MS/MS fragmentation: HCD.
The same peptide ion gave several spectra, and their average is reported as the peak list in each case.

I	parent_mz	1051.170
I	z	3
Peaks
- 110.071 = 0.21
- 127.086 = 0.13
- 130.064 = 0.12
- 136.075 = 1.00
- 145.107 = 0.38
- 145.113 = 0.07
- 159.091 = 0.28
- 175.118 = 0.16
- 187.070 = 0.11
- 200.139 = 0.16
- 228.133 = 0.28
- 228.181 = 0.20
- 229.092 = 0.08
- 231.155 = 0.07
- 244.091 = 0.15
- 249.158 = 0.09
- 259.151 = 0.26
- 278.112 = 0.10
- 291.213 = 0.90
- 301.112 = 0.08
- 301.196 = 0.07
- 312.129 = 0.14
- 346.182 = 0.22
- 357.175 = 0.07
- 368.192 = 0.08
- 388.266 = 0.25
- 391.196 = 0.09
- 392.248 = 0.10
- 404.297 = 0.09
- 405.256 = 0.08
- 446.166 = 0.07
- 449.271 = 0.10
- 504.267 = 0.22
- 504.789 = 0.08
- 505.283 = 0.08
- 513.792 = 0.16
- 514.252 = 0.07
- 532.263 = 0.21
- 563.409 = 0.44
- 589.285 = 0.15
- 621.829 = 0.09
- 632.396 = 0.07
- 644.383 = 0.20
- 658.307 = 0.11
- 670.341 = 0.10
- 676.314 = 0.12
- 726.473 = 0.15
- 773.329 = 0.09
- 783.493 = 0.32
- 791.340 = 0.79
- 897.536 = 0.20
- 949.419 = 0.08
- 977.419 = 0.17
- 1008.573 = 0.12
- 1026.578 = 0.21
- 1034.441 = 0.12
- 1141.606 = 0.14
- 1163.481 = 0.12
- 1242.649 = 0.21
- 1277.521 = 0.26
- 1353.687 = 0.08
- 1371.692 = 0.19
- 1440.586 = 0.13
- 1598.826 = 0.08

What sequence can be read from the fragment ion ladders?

The precursor sits at m/z 1051.170 with charge 3+, so the neutral mass is 3150.488 Da.

Here is the y series, read from the C-terminus and starting from water plus a proton (19.018):
y1 291.213: +272.195 = K(+144.10)
y2 563.409: +272.196 = K(+144.10)
y3 726.473: +163.064 = Y
y4 783.493: +57.020 = G
y5 897.536: +114.043 = N
y6 1026.578: +129.042 = E
y7 1141.606: +115.028 = D
y8 1242.649: +101.043 = T
y9 1371.692: +129.043 = E
y11 1598.826: +227.134 = perhaps A + R, or L/I + N, or Q + V (order unknown)
Step from the final y ion to the whole peptide (MH+): 1552.67 = a gap that this step does not resolve

In the b series, reading runs from the N-terminus and begins at a proton (1.007):
b1 259.151: +258.144 = N with the terminal +144.10
b2 346.182: +87.031 = S
b3 532.263: +186.081 = W
b4 589.285: +57.022 = G
b5 676.314: +87.029 = S
b6 791.340: +115.026 = D
b7 977.419: +186.079 = W
b8 1034.441: +57.022 = G
b9 1163.481: +129.040 = E
b 1277.521: +114.040 = perhaps N, or G + G
b 1440.586: +163.065 = Y

The complement of y 1598.826 lies 113.09 from b 1440.586: L/I

These steps get as far as [iTRAQ4plex]-NSWGSDWGE(114.040 Da)YL(227.134 Da)ETDENGYK[iTRAQ4plex]K[iTRAQ4plex], leaving the gaps open. Read L as L or I.

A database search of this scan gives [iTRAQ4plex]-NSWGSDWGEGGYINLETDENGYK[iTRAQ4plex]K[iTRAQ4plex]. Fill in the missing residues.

GG weighs 114.043, for the gap of 114.040.
NL weighs 227.127, for the gap of 227.134.
The whole peptide comes to 3150.490 Da, against 3150.488 measured.

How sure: confident
What each peak is:
| m/z | ion |
|---|---|
| 136.075 | imm. Y |
| 291.213 | y1 |
| 791.340 | b6 |
| 563.409 | y2 |
| 145.107 | intact tag |
| 783.493 | y4 |
| 228.133 | int(IN) |
| 159.091 | imm. W |
| 259.151 | b1 |
| 1277.521 | b11 |
| 504.267 | a3 |
| 346.182 | b2 |
| 1026.578 | y6 |
| 532.263 | b3 |
| 1242.649 | y8 |
| 897.536 | y5 |
| 1371.692 | y9 |
| 977.419 | b7 |
| 200.139 | int(IN-CO) |
| 513.792 | y6 2+ |
| 726.473 | y3 |
| 244.091 | int(EN) |
| 589.285 | b4 |
| 1141.606 | y7 |
| 1440.586 | b12 |
| 1163.481 | b9 |
| 1034.441 | b8 |
| 1008.573 | y6-H2O |
| 676.314 | b5 |
| 658.307 | b5-H2O |
| 187.070 | int(GE) |
| 392.248 | y4 2+ |
| 278.112 | int(GGY) |
| 449.271 | y5 2+ |
| 391.196 | int(YIN) |
| 773.329 | b6-H2O |
| 621.829 | y8 2+ |
| 301.112 | int(ENG) |
| 1353.687 | y9-H2O |
| 504.789 | y6-H2O 2+ |
| 949.419 | a7 |
| 1598.826 | y11 |
| 505.283 | y6-NH3 2+ |
| 446.166 | int(WGSD) |
| 231.155 | a1 |
| 357.175 | int(NLE) |
| 514.252 | b3-H2O |